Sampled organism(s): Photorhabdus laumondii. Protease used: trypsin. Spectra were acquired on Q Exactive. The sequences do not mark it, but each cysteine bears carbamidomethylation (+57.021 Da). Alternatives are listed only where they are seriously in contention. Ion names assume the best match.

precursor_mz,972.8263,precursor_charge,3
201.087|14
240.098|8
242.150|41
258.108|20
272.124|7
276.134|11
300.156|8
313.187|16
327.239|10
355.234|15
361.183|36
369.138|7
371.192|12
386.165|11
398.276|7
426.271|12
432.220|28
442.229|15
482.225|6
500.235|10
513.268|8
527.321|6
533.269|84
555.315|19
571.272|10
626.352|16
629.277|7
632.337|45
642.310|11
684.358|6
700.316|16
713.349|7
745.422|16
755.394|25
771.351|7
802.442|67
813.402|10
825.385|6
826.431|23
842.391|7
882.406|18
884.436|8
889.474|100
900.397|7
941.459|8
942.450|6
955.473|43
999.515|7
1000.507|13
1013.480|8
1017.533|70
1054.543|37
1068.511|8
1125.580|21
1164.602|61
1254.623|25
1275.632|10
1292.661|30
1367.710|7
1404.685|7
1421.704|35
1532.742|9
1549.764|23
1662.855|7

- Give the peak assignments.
  internal-AE 201.087 | internal-QE-H2O 240.098 | b3 242.150 | internal-QE 258.108 | internal-AEA 272.124 | internal-QF 276.134 | internal-AEV 300.156 | a4 327.239 | b4 355.234 | y3 361.183 | internal-EIQ 371.192 | internal-QEQ 386.165 | a5 398.276 | b5 426.271 | y4 432.220 | internal-AEIQ 442.229 | internal-EIQE 500.235 | a6 527.321 | y5 533.269 | b6 555.315 | b7 626.352 | y6 632.337 | y7 745.422 | b8 755.394 | y8 802.442 | b9 826.431 | y9 889.474 | b10 955.473 | y10-H2O 999.515 | y10-NH3 1000.507 | y10 1017.533 | b11 1054.543 | b12 1125.580 | y11 1164.602 | b13 1254.623 | y12-NH3 1275.632 | y12 1292.661 | b14 1367.710 | y13-NH3 1404.685 | y13 1421.704 | y14-NH3 1532.742 | y14 1549.764 | y15 1662.855

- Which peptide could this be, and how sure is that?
  AGIIAEAEAEVAEIQEQFQSGLVTAGER
P(correct): 0.99

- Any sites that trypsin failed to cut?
  Zero.

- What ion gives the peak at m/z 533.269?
  The signal at m/z 533.269 is annotated y5: the last 5 residues (TAGER), charge 1+.

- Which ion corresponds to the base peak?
  At m/z 889.474 the ion is y9, which denotes the last 9 residues (SGLVTAGER), charge 1+.

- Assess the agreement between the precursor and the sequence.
  The theoretical m/z is 972.8244, which gives an error of +2.0 ppm.